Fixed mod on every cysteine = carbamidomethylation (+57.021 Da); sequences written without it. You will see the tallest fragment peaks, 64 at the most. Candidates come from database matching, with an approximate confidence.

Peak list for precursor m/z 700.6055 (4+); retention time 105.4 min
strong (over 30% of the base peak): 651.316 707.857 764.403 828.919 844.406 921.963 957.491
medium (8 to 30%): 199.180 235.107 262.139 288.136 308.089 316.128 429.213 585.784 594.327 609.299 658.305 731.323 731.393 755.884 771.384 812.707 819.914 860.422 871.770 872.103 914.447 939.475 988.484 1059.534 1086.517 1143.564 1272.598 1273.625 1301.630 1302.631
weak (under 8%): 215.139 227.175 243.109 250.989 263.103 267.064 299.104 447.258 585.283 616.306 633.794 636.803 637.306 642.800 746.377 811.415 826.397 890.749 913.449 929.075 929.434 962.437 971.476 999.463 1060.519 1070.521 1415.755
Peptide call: SVDGKEDLIWELLNQAQEHFGKDK
Estimated probability: 0.99
Calculated mass: 2798.3875 Da; Precursor mass error: +1.9 ppm; Bonds covered: 15 of 23; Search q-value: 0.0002; Residues the ladder does not order: S1-V2, D3-D7, N14-Q15, G21-K22, D23-K24
Fragment annotation: 199.18 -> int(LI-CO), 227.18 -> int(LI), 243.11 -> int(NQ), 262.14 -> y2, 288.14 -> int(WE-CO), 316.13 -> int(WE), 429.21 -> int(IWE), 447.26 -> y4, 585.28 -> y10-H2O²⁺, 585.78 -> y10-NH3²⁺, 594.33 -> y5, 636.80 -> b11²⁺, 637.31 -> b11²⁺ isotope, 642.80 -> y11-NH3²⁺, 651.32 -> y11²⁺, 707.86 -> y12²⁺, 731.32 -> b7, 731.39 -> y6, 755.88 -> y13-NH3²⁺, 764.40 -> y13²⁺, 819.91 -> y14-H2O²⁺, 826.40 -> b8-H2O, 828.92 -> y14²⁺, 844.41 -> b8, 860.42 -> y7, 871.77 -> y22³⁺, 872.10 -> y22³⁺ isotope, 913.45 -> y15-NH3²⁺, 921.96 -> y15²⁺, 939.48 -> b9-H2O, 957.49 -> b9, 971.48 -> y8-NH3, 988.48 -> y8, 1059.53 -> y9, 1143.56 -> b10, 1272.60 -> b11, 1301.63 -> y11, 1302.63 -> y11 isotope

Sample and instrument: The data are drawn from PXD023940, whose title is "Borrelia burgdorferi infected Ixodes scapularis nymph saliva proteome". Conditions of this sample: organism: Ixodes scapularis; material: saliva. The peptides result from digestion with trypsin. Spectra from Q Exactive.